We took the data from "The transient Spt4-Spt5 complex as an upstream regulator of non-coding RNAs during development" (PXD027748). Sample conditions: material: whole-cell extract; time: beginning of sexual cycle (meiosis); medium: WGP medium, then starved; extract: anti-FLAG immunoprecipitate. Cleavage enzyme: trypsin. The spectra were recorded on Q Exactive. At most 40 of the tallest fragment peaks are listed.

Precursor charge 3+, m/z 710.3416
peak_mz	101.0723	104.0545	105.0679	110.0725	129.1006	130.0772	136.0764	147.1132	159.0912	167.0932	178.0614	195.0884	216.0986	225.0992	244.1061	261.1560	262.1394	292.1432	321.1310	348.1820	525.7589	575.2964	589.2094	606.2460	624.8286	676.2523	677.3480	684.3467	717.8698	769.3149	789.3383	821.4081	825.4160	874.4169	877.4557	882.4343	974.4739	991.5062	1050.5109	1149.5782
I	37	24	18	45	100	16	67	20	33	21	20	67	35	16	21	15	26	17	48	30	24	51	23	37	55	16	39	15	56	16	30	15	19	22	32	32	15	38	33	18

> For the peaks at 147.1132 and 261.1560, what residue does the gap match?
The distance between the peaks is 114.0428, which fits the residue mass of asparagine (N), 114.0429.

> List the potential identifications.
SQDQFYQQLNSIDTLSNK, very high

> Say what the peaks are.
147.1132 (y1); 261.1560 (y2); 677.3480 (y6); 877.4557 (y8); 991.5062 (y9); 216.0986 (b2); 606.2460 (b5); 769.3149 (b6); 129.1006 (y1-H2O); 974.4739 (y9-NH3); 101.0723 (imm(Q)); 136.0764 (imm(Y))

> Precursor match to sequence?
m/z calculated: 710.3430. Resulting error: -2.0 ppm.

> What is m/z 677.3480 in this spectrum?
m/z 677.3480 is identified as y6, representing the last 6 residues (DTLSNK), charge 1+.

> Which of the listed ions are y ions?
y1, y2, y6, y8 and y9.

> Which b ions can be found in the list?
b2, b5 and b6.